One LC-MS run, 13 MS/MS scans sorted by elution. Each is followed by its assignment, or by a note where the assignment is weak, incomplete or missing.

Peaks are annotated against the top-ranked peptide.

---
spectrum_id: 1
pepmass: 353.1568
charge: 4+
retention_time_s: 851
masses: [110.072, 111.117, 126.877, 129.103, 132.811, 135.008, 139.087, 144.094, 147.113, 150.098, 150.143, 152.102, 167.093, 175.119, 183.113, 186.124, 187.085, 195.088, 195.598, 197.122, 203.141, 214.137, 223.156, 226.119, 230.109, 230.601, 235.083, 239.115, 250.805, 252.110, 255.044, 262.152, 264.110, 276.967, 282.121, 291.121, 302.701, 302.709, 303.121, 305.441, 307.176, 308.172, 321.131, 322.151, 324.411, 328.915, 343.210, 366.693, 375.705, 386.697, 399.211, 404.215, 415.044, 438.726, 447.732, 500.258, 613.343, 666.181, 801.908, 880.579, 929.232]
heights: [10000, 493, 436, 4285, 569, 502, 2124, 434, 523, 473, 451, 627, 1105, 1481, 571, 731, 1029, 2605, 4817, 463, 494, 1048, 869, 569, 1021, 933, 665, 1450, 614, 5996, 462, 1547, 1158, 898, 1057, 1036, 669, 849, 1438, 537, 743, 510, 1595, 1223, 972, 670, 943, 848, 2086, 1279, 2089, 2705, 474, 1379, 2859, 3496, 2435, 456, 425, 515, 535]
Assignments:
mz,ion
175.119,y1
262.152,y2
399.211,y3
500.258,y4
613.343,y5
307.176,y5++
375.705,y6++
250.805,y6+++
404.215,y7++
447.732,y8++
252.110,b2
438.726,y8-H2O++
235.083,b2-NH3
321.131,b3-H3PO4
167.093,internal GH-CO
195.088,internal GH
239.115,internal TH
264.110,internal SGH-H2O
282.121,internal SGH
308.172,internal GHL
110.072,immonium H
Top hit: HNS[Phospho]PSGHLTHSR
Assignment confidence: fairly confident
PTMs: phosphorylation on S3
Intensity explained: 56%
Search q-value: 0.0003
Source protein: Testis-expressed protein 2 (TEX2, Q8IWB9)
Order not shown by the fragments: H1-N2, S3-P4

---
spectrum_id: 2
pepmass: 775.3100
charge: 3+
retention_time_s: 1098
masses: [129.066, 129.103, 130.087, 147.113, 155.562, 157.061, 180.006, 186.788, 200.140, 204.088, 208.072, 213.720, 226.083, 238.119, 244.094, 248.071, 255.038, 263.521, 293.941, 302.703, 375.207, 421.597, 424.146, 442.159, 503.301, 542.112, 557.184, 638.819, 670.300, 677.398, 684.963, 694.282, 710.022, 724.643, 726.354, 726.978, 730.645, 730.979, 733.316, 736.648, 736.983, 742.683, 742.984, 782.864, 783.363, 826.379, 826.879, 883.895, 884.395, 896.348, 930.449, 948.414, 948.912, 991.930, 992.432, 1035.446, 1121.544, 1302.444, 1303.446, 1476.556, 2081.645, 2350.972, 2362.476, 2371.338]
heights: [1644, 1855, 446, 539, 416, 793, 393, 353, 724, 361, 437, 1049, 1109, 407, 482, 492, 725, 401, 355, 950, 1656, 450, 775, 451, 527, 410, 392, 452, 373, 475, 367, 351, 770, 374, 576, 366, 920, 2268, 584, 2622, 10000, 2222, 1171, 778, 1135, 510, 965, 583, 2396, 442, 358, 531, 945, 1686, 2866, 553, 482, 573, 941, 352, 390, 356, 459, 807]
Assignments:
mz,ion
147.113,y1
375.207,y3
503.301,y4
782.864,y13++
826.379,y14++
883.895,y15++
948.414,y16++
991.930,y17++
1035.446,y18++
255.038,b2
129.103,y1-H2O
130.087,y1-NH3
157.061,b2-H3PO4
244.094,b3-H3PO4
783.363,y13++ 13C
826.879,y14++ 13C
948.912,y16++ 13C
992.432,y17++ 13C
Top hit: SS[Phospho]SSEDSSSDEEEEQKKPMK
Assignment confidence: tentative
Not ruled out: S[Phospho]SSSEDSSSDEEEEQKKPMK (doubtful)
Localization is not certain.
Source protein: Nucleolar and coiled-body phosphoprotein 1 (NOLC1, Q14978)

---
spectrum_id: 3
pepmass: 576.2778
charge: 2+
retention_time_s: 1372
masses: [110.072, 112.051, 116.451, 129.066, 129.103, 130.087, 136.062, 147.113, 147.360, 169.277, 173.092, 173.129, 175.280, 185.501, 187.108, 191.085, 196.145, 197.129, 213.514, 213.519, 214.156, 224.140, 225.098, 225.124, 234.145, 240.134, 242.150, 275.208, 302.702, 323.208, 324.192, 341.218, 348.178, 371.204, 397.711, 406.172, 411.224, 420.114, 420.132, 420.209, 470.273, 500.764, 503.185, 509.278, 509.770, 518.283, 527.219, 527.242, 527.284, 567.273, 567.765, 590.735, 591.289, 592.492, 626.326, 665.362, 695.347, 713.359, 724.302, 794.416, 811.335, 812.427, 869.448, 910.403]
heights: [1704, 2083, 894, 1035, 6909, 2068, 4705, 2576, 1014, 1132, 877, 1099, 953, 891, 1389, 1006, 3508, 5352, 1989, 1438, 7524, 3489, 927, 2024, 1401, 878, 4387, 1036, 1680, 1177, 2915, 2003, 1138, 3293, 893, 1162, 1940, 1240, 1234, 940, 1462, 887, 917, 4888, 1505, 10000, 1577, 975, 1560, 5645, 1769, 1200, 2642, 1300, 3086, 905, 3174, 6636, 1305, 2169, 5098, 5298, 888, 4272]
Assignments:
mz,ion
147.113,y1
234.145,y2
371.204,y3
470.273,y4
724.302,y6
811.335,y7
406.172,y7++
910.403,y8
242.150,b2
341.218,b3
129.103,y1-H2O
130.087,y1-NH3
626.326,y6-H3PO4
713.359,y7-H3PO4
812.427,y8-H3PO4
224.140,b2-H2O
225.124,b2-NH3
323.208,b3-H2O
324.192,b3-NH3
411.224,b4-NH3
214.156,a2
527.284,precursor-H3PO4++
567.273,precursor-H2O++
567.765,precursor-NH3++
187.108,internal VS
225.098,internal HS
110.072,immonium H
Top hit: QLVSSS[Phospho]VHSK
Assignment confidence: leaning
Not ruled out: QLVSS[Phospho]SVHSK (doubtful)
Localization is not certain.
Source protein: Cdc42 effector protein 4 (CDC42EP4, Q9H3Q1)

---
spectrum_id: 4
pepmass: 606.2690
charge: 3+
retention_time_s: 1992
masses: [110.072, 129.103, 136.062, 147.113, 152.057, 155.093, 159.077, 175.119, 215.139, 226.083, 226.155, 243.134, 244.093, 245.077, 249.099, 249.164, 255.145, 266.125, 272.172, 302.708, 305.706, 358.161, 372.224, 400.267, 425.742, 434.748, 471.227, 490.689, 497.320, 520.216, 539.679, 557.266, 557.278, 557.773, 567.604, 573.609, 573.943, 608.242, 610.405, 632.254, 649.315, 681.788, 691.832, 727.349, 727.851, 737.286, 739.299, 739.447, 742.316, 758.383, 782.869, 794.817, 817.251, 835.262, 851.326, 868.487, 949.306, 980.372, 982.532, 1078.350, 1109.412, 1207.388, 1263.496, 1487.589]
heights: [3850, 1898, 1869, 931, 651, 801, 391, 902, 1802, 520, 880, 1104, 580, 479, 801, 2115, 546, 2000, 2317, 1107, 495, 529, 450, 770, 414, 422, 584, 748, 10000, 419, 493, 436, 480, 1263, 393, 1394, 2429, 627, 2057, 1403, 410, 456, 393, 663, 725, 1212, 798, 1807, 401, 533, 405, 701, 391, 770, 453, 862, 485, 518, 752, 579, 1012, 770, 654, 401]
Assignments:
mz,ion
175.119,y1
272.172,y2
400.267,y3
497.320,y4
249.164,y4++
610.405,y5
305.706,y5++
739.447,y6
868.487,y7
434.748,y7++
982.532,y8
266.125,b2
835.262,b7
949.306,b8
1078.350,b9
539.679,b9++
1207.388,b10
255.145,y2-NH3
425.742,y7-H2O++
691.832,y12-H3PO4++
727.349,y13-H3PO4++
249.099,b2-NH3
608.242,b6-H3PO4
737.286,b7-H3PO4
817.251,b7-H2O
851.326,b8-H3PO4
980.372,b9-H3PO4
490.689,b9-H3PO4++
1109.412,b10-H3PO4
573.609,precursor-H3PO4+++
215.139,internal EL-CO
226.083,internal EN-H2O
226.155,internal PK
243.134,internal EL
244.093,internal EN
110.072,immonium H
573.943,precursor-H3PO4+++ 13C
727.851,y13-H3PO4++ 13C
Top hit: HQAS[Phospho]DSENEELPKPR
Assignment confidence: tentative
Not ruled out: HQASDS[Phospho]ENEELPKPR (tentative)
Localization is not certain.
Source protein: Protein IWS1 homolog (IWS1, Q96ST2)

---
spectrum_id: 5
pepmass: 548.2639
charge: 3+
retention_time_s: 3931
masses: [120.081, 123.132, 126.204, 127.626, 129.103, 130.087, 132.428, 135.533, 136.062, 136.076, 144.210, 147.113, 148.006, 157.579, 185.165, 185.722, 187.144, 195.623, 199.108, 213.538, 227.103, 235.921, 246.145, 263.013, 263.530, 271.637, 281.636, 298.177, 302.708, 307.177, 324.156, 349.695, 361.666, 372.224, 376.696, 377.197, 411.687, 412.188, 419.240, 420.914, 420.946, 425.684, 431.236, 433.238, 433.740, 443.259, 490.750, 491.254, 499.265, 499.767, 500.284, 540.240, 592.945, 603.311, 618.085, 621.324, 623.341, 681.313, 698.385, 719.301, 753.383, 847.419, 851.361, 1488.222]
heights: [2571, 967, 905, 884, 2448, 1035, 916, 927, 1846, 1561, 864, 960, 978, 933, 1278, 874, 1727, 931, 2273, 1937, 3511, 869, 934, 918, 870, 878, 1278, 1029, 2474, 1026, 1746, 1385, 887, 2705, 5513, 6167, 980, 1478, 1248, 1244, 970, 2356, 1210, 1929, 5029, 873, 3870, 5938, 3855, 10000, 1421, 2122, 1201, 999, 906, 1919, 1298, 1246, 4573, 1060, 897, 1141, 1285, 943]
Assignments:
mz,ion
147.113,y1
372.224,y3
443.259,y4
500.284,y5
698.385,y7
349.695,y7++
719.301,b6
129.103,y1-H2O
130.087,y1-NH3
298.177,b3-H3PO4
621.324,b6-H3PO4
847.419,b8-H3PO4
187.144,a2
Top hit: TIT[Phospho]PPEPEPTGAPQK
Assignment confidence: tentative
Not ruled out: T[Phospho]ITPPEPEPTGAPQK (tentative)
Localization is not certain.
Source protein: Breast carcinoma-amplified sequence 1 (BCAS1, O75363)

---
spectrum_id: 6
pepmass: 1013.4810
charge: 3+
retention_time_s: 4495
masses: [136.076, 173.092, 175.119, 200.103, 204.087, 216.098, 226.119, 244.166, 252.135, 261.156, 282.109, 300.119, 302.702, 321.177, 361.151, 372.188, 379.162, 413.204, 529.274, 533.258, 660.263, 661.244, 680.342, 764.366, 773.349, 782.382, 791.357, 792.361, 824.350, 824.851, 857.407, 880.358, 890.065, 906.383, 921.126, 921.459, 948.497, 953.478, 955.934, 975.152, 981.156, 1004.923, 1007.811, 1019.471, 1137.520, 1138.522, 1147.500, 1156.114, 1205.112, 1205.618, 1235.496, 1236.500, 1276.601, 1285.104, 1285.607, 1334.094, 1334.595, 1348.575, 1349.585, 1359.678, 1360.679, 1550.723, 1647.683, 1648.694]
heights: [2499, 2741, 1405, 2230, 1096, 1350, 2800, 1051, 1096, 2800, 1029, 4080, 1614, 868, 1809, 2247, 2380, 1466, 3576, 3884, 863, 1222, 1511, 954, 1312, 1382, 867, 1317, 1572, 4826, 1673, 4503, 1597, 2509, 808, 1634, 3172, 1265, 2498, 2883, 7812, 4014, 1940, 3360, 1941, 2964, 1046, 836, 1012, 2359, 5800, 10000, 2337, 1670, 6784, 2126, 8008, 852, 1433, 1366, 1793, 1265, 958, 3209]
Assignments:
mz,ion
321.177,y3
533.258,y5
1359.678,y13
680.342,y13++
1205.112,y22++
252.135,b3-H3PO4
1007.811,precursor-NH3+++
1205.618,y22++ 13C
1360.679,y13 13C
Top hit: T[Phospho]PALS[Phospho]PQRPLTTQQPQSGTLKDPDSSK
Assignment confidence: tentative

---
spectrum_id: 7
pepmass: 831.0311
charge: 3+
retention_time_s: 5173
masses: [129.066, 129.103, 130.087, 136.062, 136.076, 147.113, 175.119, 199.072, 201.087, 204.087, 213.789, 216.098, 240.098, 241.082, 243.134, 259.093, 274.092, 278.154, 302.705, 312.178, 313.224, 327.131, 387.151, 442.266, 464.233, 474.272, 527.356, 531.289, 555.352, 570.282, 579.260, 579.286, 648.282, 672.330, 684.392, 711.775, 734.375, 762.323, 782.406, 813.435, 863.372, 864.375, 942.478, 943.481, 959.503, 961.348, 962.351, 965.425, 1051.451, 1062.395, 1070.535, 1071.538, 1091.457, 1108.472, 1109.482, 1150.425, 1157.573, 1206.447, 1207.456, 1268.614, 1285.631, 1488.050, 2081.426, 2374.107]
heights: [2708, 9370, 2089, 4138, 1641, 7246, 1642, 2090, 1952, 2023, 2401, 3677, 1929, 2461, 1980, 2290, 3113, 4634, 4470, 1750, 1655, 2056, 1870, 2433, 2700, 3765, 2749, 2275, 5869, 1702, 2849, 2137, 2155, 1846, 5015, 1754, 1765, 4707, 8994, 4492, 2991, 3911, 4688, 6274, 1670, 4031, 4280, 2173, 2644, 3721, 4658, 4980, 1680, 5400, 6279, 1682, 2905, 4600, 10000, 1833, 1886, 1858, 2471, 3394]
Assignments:
mz,ion
147.113,y1
278.154,y2
464.233,y3
579.260,y4
961.348,y7
1062.395,y8
1206.447,y10
313.224,b3
442.266,b4
555.352,b5
684.392,b6
813.435,b7
942.478,b8
1070.535,b9
1157.573,b10
579.286,b10++
1285.631,b11
129.103,y1-H2O
130.087,y1-NH3
648.282,y5-H3PO4
762.323,y6-H3PO4
863.372,y7-H3PO4
1051.451,y9-H3PO4
1108.472,y10-H3PO4
570.282,b10-H2O++
527.356,a5
201.087,internal AE
216.098,internal QS
241.082,internal EE-H2O
243.134,internal EL
259.093,internal EE
387.151,internal EEQ
962.351,y7 13C
1071.538,b9 13C
1109.482,y10-H3PO4 13C
Top hit: KIAELEEEQSQGSTTNS[Phospho]DWMK
Assignment confidence: confident
PTMs: phosphorylation on S17
Intensity explained: 60%
Source protein: Microtubule-associated protein 1B (MAP1B, P46821)
Order not shown by the fragments: K1-A3, G12-S13, T15-S17

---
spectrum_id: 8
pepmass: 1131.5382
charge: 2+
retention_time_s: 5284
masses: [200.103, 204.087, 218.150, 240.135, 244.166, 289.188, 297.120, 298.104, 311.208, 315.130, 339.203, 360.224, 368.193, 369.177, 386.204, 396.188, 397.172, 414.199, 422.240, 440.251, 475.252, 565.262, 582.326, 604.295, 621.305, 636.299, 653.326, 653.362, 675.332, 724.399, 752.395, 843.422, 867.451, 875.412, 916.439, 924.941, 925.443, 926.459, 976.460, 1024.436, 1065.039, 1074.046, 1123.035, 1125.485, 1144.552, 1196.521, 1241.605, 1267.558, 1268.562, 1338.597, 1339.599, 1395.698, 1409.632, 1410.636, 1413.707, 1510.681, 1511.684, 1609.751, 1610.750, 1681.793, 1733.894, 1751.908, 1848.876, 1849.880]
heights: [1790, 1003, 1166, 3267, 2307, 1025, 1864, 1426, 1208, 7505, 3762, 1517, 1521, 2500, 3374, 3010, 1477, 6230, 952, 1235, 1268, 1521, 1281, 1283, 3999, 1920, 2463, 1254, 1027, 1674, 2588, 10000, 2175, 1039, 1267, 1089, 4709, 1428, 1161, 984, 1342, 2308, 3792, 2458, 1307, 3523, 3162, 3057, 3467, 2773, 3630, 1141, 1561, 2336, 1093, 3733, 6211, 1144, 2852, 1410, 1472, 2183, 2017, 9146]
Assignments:
mz,ion
218.150,y2
289.188,y3
360.224,y4
475.252,y5
604.295,y6
675.332,y7
843.422,y9
1024.436,y10
1125.485,y11
1196.521,y12
1267.558,y13
1338.597,y14
1409.632,y15
1510.681,y16
1609.751,y17
1848.876,y20
924.941,y20++
200.103,b2
315.130,b3
414.199,b4
653.326,b7
752.395,b8
926.459,y10-H3PO4
297.120,b3-H2O
298.104,b3-NH3
396.188,b4-H2O
397.172,b4-NH3
565.262,b6-NH3
636.299,b7-NH3
386.204,a4
724.399,a8
240.135,internal PAA
339.203,internal VPAA
369.177,internal PAAE
440.251,internal PAAVT
1268.562,y13 13C
1339.599,y14 13C
1410.636,y15 13C
1511.684,y16 13C
Top hit: QADVPAAVTAAAATT[Phospho]PAAEDAAAK
Assignment confidence: confident
PTMs: phosphorylation on T15
Intensity explained: 65%
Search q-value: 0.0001
Source protein: Neuromodulin (GAP43, P17677)
Order not shown by the fragments: Q1-A2, P5-A7, P16-A17, A23-K24

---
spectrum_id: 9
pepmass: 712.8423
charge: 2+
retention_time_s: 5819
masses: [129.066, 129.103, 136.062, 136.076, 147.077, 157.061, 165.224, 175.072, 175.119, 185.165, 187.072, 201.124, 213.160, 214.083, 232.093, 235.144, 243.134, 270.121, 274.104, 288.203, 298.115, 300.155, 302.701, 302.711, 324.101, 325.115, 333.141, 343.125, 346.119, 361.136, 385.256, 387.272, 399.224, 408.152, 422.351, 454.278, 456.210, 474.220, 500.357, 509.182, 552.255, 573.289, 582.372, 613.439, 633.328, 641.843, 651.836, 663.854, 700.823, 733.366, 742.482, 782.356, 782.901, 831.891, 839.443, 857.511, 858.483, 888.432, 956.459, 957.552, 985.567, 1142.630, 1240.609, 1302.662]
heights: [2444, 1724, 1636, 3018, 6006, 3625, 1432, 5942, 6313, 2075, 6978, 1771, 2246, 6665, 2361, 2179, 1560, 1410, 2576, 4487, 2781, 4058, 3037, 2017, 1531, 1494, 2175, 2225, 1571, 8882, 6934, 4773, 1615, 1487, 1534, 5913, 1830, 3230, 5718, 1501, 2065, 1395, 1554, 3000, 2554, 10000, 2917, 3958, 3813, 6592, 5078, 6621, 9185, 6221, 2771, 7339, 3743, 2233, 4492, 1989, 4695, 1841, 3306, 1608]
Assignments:
mz,ion
175.119,y1
288.203,y2
387.272,y3
500.357,y4
613.439,y5
742.482,y6
857.511,y7
985.567,y8
663.854,precursor-H3PO4++
Top hit: TS[Phospho]GNQDEILVIR
Assignment confidence: leaning
Not ruled out: T[Phospho]SGNQDEILVIR (doubtful)
Localization is not certain.
Source protein: Dynamin-1 (DNM1, Q05193)

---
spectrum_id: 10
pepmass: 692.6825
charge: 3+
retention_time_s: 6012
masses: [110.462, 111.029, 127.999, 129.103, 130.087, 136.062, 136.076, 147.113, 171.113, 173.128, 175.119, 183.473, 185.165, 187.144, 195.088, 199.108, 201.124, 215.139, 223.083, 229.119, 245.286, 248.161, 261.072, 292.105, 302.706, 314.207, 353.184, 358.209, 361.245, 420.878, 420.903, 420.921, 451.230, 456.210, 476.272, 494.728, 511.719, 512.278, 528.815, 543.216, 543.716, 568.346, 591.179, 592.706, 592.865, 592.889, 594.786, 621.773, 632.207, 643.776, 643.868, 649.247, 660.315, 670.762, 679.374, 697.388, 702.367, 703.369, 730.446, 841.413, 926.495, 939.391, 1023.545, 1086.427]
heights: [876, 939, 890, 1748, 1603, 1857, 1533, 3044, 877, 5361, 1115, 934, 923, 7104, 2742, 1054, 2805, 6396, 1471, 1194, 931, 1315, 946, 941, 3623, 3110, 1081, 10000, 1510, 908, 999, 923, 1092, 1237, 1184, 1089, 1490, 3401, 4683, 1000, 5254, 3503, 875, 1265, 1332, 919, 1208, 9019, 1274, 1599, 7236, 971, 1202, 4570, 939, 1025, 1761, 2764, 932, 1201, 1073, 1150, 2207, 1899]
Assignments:
mz,ion
147.113,y1
358.209,y4
568.346,y6
697.388,y7
926.495,y9
1023.545,y10
512.278,y10++
215.139,b2
314.207,b3
129.103,y1-H2O
130.087,y1-NH3
679.374,y7-H2O
187.144,a2
456.210,internal PTQE
Top hit: TLVLSSS[Phospho]PTSPTQEPLPGGK
Assignment confidence: doubtful
Not ruled out: TLVLSSSPTS[Phospho]PTQEPLPGGK (doubtful); TLVLS[Phospho]SSPTSPTQEPLPGGK (doubtful); TLVLSS[Phospho]SPTSPTQEPLPGGK (doubtful)
Localization is not certain.

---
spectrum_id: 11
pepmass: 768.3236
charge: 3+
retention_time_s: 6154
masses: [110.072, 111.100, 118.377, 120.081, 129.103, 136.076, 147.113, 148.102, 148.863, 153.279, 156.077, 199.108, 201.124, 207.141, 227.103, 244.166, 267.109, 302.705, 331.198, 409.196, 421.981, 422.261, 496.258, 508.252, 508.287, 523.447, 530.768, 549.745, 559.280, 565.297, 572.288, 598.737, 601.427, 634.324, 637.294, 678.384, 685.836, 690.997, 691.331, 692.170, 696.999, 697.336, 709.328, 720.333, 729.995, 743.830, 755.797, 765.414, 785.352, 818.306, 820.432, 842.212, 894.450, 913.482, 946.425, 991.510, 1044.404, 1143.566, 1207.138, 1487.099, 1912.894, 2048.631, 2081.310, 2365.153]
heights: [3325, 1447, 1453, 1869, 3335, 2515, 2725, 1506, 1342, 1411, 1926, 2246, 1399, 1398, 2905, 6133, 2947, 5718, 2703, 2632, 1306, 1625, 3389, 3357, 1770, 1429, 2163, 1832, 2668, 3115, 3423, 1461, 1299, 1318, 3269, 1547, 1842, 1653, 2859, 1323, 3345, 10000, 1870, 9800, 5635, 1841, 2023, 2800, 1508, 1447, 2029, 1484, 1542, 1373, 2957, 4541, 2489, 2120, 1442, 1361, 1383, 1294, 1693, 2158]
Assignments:
mz,ion
147.113,y1
244.166,y2
331.198,y3
565.297,y5
678.384,y6
765.414,y7
894.450,y8
991.510,y9
496.258,y9++
267.109,b2
508.252,b5
637.294,b6
818.306,b7
1044.404,b9
129.103,y1-H2O
530.768,y10-H3PO4++
720.333,b7-H3PO4
409.196,b8-H3PO4++
946.425,b9-H3PO4
199.108,internal PE-CO
201.124,internal SL
227.103,internal PE
110.072,immonium H
120.081,immonium F
Top hit: HEGLAET[Phospho]PETS[Phospho]PESLSFSPK
Assignment confidence: confident
PTMs: phosphorylation on T7 and phosphorylation on S11
Intensity explained: 46%
Source protein: Ankyrin-2 (ANK2, Q01484)
Order not shown by the fragments: H1-E2, G3-A5, P8-E9, T10-S11, S16-F17

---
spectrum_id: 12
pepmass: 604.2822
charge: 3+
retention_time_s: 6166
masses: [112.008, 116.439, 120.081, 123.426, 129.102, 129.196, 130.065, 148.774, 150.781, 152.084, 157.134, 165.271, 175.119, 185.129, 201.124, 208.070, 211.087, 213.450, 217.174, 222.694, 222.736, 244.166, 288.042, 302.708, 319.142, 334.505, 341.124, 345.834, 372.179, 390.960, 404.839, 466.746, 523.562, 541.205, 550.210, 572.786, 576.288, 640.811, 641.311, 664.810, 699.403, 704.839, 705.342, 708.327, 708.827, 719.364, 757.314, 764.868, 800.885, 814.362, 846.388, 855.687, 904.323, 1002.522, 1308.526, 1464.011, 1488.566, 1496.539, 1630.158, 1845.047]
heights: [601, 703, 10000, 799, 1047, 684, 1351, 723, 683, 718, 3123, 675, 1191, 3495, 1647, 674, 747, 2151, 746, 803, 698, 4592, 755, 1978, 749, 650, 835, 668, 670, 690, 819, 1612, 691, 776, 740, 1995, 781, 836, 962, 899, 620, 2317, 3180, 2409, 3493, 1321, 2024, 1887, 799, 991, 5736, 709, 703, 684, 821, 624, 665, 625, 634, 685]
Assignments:
mz,ion
175.119,y1
719.364,y6
466.746,y8++
572.786,y10++
757.314,y13++
185.129,b2
664.810,y12-H3PO4++
708.327,y13-H3PO4++
764.868,y14-H3PO4++
157.134,a2
120.081,immonium F
708.827,y13-H3PO4++ 13C
Top hit: LALSDS[Phospho]PDGRPGGFWR
Assignment confidence: fairly confident
PTMs: phosphorylation on S6
Intensity explained: 39%
Source protein: Voltage-gated potassium channel KCNC1 (KCNC1, P48547)
Order not shown by the fragments: L1-A2, S4-S6, P7-D8, G9-R10, P11-W15

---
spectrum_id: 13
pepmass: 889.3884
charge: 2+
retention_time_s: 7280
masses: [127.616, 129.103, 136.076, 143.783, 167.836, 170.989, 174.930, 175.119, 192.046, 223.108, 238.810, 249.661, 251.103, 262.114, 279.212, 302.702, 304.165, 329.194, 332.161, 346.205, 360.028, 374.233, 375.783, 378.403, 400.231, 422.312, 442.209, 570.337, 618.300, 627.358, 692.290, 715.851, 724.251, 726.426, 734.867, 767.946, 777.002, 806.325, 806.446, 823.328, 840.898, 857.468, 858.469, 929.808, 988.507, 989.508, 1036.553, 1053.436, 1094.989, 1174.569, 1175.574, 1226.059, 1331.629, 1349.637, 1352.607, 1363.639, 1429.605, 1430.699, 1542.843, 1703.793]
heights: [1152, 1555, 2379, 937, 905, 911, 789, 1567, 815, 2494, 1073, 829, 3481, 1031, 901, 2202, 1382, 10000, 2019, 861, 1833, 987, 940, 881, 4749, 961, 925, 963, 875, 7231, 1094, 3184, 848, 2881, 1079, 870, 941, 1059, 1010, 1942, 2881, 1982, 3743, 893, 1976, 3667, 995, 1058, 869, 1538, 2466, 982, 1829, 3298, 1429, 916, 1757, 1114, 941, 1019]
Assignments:
mz,ion
175.119,y1
329.194,y3
400.231,y4
570.337,y6
627.358,y7
726.426,y8
857.468,y9
988.507,y10
1174.569,y12
251.103,b2
332.161,b3-H2O
692.290,b7-H3PO4
823.328,b8-H3PO4
1053.436,b10-H3PO4
223.108,a2
136.076,immonium Y
Top hit: SYVS[Phospho]SGEMMVGGLAPGR
Assignment confidence: tentative
Not ruled out: SYVSS[Phospho]GEMMVGGLAPGR (doubtful); S[Phospho]YVSSGEMMVGGLAPGR (doubtful)
Localization is not certain.
Source protein: Glial fibrillary acidic protein (GFAP, P14136)

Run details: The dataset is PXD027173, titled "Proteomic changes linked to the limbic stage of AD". Source species: Homo sapiens. The enzyme used for digestion was trypsin. Measured on Q Exactive HF (HCD).